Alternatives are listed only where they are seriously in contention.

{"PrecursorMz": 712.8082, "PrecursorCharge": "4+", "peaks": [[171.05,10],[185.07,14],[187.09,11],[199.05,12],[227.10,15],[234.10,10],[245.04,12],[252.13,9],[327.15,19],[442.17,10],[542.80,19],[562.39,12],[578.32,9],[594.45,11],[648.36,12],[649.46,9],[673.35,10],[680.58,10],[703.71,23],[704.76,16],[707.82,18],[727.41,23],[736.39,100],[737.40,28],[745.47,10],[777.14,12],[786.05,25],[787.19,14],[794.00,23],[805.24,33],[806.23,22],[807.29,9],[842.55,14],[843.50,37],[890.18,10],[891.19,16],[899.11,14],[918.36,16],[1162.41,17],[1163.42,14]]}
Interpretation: no confident match
Precursor neutral mass: 2847.204 Da

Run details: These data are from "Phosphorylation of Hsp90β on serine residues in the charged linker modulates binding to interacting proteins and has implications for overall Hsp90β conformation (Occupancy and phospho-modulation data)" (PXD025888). The sample is from Homo sapiens. These spectra were measured on Orbitrap Fusion. MS2 resolution: low (0.5 m/z tolerance).